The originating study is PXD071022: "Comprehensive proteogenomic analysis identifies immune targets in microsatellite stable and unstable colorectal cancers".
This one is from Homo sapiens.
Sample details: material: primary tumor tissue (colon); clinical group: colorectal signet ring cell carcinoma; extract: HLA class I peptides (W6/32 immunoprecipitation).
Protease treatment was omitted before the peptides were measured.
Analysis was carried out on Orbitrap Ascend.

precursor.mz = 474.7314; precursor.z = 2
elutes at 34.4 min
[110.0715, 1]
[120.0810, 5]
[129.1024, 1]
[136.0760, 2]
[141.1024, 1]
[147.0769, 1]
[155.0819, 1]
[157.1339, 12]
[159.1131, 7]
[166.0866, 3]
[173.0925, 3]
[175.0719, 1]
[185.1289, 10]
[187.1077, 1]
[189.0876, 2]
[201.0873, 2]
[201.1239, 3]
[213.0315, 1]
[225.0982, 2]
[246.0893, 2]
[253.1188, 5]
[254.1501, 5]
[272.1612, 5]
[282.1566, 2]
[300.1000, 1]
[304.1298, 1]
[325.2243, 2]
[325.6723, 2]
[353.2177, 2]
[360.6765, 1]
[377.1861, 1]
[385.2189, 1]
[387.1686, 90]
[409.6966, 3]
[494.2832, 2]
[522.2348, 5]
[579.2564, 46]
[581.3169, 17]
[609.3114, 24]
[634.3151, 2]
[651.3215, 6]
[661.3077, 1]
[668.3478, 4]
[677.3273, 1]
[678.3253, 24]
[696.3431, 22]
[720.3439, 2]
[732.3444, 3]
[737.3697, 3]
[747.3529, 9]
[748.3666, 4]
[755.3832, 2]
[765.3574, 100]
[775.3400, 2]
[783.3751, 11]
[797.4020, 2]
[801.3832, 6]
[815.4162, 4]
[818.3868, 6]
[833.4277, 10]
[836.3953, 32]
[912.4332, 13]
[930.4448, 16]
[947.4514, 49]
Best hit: DLRSHSSF
Conf.: 0.99
PTMs: none
Molecular formula: C40H61N13O14
Mass error: +2.3 ppm
Matched intensity: 19%
Cleavages seen: 6 of 7
Protein: Transmembrane protein 214 (TMEM214, Q6NUQ4)
Position in protein: 500-507
Taxon: Homo sapiens
Observed mass: 947.448 Da
Residues whose order the peaks leave open: S4-H5
Marked peaks:
609.3114 → b5
696.3431 → b6
581.3169 → a5
783.3751 → b7
833.4277 → y7
253.1188 → y2
120.0810 → F immonium
668.3478 → a6
815.4162 → y7-H2O
166.0866 → y1
201.1239 → a2
494.2832 → int. LRSH
755.3832 → a7
720.3439 → y6
360.6765 → y6++
110.0715 → H immonium
385.2189 → b3
Probable co-eluting peptide: IASVGSREM/2 at m/z 475.24, with b2 185.1289, b3 272.1612, y4 522.2348, y5 579.2564, y6 678.3253, y7 765.3574, y8 836.3953